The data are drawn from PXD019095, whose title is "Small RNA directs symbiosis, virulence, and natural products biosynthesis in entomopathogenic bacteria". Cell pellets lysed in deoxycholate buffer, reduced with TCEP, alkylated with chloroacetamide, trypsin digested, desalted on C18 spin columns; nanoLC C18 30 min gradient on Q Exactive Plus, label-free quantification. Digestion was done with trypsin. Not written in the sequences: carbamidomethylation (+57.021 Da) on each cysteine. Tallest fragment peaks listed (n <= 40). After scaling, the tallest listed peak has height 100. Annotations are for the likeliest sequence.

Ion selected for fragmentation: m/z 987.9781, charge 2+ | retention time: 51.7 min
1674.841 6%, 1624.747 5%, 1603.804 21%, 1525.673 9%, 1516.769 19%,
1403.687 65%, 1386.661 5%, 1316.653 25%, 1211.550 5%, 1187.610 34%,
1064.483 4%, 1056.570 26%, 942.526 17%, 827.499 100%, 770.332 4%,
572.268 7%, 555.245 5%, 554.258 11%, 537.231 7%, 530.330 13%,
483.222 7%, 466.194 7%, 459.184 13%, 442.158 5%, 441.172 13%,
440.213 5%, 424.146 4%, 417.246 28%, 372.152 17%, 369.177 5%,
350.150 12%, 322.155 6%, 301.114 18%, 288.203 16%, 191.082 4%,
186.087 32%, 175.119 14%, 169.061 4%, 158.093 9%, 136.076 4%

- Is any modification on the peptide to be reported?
  No modification to report.

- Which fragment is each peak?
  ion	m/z
y1 +R	175.119
y2 +I	288.203
y3 +E	417.246
y4 +I	530.330
y7 +PSL	827.499
y8 +D	942.526
y9 +N	1056.570
y10 +M	1187.610
y11 +E	1316.653
y12 +S	1403.687
y13 +L	1516.769
y14 +S	1603.804
y15 +A	1674.841
b2 +NA	186.087
b3 +D	301.114
b4 +A	372.152
b5 +S	459.184
b6 +L	572.268
y12-NH3	1386.661
b2-NH3	169.061
b5-H2O	441.172
b5-NH3	442.158
b6-H2O	554.258
b6-NH3	555.245
b8-H2O	770.332
a2	158.093

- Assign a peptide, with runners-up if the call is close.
  1) NADASLSEMNDPSLIEIR (confidence 0.99)